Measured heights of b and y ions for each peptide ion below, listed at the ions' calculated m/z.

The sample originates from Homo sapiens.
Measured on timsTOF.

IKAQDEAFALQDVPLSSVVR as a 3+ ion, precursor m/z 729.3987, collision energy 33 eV
274.187, 17 = y_2
379.232, 60 = y_7^2
428.766, 24 = y_8^2
441.282, 17 = b_4
452.232, 48 = b_8^2
460.288, 27 = y_4
544.293, 19 = b_10^2
547.320, 18 = y_5
556.309, 39 = b_5
660.404, 22 = y_6
665.836, 46 = b_12^2
685.352, 28 = b_6
756.389, 12 = b_7
757.457, 100 = y_7
763.896, 12 = b_14^2
856.525, 23 = y_8
903.457, 14 = b_8
971.552, 16 = y_9
974.494, 21 = b_9
1006.539, 13 = b_19^2
1087.578, 22 = b_10
1099.611, 21 = y_10
1330.664, 11 = b_12
1429.732, 3 = b_13

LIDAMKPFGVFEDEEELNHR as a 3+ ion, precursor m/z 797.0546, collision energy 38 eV
312.178, 46 = y_2
342.202, 76 = b_3
413.239, 73 = b_4
426.221, 31 = y_3
463.720, 96 = y_7^2
521.233, 100 = y_8^2
536.797, 65 = b_10^2
539.305, 39 = y_4
544.280, 46 = b_5
585.755, 89 = y_9^2
659.289, 62 = y_10^2
668.347, 87 = y_5
672.375, 42 = b_6
769.428, 51 = b_7
797.390, 80 = y_6
810.868, 91 = y_13^2
859.394, 99 = y_14^2
923.442, 43 = y_15^2
926.433, 62 = y_7
973.518, 54 = b_9
982.471, 47 = b_17^2
1024.481, 43 = y_17^2
1041.460, 17 = y_8
1072.586, 14 = b_10
1081.994, 65 = y_18^2
1138.536, 38 = y_19^2
1170.502, 17 = y_9
1317.571, 7 = y_10

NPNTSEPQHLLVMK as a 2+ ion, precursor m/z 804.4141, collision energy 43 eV
278.153, 33 = y_2
326.146, 20 = b_3
377.222, 62 = y_3
427.194, 54 = b_4
490.306, 81 = y_4
514.226, 19 = b_5
603.390, 26 = y_5
643.268, 60 = b_6
740.321, 28 = b_7
740.449, 40 = y_6
868.380, 16 = b_8
868.507, 17 = y_7
965.560, 100 = y_8
1005.438, 18 = b_9
1094.603, 25 = y_9
1118.522, 18 = b_10
1181.635, 36 = y_10
1231.607, 23 = b_11
1282.682, 19 = y_11
1330.675, 8 = b_12
1396.725, 22 = y_12
1461.715, 18 = b_13
1493.778, 24 = y_13

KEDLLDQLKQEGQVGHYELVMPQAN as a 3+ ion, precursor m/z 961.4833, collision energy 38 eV
258.145, 81 = b_2
429.209, 100 = y_4
486.256, 75 = b_4
560.250, 99 = y_5
599.340, 31 = b_5
714.367, 60 = b_6
841.441, 48 = b_15^2
1112.566, 60 = b_19^2
1162.100, 37 = b_20^2
1227.620, 74 = b_21^2
1340.176, 48 = b_23^2

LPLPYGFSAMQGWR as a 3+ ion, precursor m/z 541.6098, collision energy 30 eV
418.220, 56 = y_3
546.278, 100 = y_4
641.366, 55 = b_6
677.319, 73 = y_5
788.434, 62 = b_7

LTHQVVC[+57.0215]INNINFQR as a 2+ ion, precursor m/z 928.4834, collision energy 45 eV
352.198, 62 = b_3
450.246, 95 = y_3
480.257, 100 = b_4
564.289, 69 = y_4
579.325, 78 = b_5
678.393, 97 = b_6
838.424, 83 = b_7
1018.543, 54 = y_8
1178.573, 92 = y_9
1179.594, 33 = b_10
1277.642, 76 = y_10
1292.678, 12 = b_11
1376.710, 77 = y_11
1504.769, 72 = y_12

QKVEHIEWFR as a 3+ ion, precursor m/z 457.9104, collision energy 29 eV
243.140, 53 = b_4^2
444.230, 71 = y_6^2
508.267, 62 = y_3
558.285, 42 = y_8^2
622.331, 38 = b_5
622.333, 25 = y_9^2
637.309, 100 = y_4
750.393, 83 = y_5
887.452, 9 = y_6
1016.495, 28 = y_7

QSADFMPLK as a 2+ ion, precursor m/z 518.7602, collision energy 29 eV
357.250, 100 = y_3
488.290, 85 = y_4
549.230, 89 = b_5
635.359, 73 = y_5
750.385, 99 = y_6
821.423, 53 = y_7
908.455, 64 = y_8

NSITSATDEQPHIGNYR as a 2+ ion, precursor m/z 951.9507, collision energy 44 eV
416.214, 97 = b_4
509.247, 100 = y_4
622.331, 27 = y_5
675.331, 52 = b_7
759.390, 65 = y_6
856.442, 71 = y_7
984.501, 81 = y_8
1047.459, 46 = b_10
1113.544, 22 = y_9
1329.618, 10 = y_11

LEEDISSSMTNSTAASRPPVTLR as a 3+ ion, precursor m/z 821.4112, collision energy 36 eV
243.134, 68 = b_2
372.177, 100 = b_3
419.767, 52 = y_7^2
487.203, 88 = b_4
534.320, 41 = y_10^2
584.844, 56 = y_11^2
600.288, 69 = b_5
682.425, 34 = y_6
685.381, 77 = y_13^2
687.320, 41 = b_6
735.905, 22 = y_14^2
774.352, 31 = b_7
801.425, 46 = y_15^2
844.941, 69 = y_16^2
861.384, 44 = b_8
888.457, 40 = y_17^2
931.973, 58 = y_18^2
988.515, 35 = y_19^2
1046.029, 51 = y_20^2
1067.632, 38 = y_10
1110.550, 56 = y_21^2

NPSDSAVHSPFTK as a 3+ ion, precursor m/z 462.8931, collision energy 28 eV
248.160, 92 = y_2
408.224, 37 = y_7^2
443.743, 60 = y_8^2
492.282, 5 = y_4
544.772, 100 = y_10^2
579.314, 39 = y_5
588.288, 56 = y_11^2
636.815, 49 = y_12^2
716.373, 37 = y_6
973.510, 19 = y_9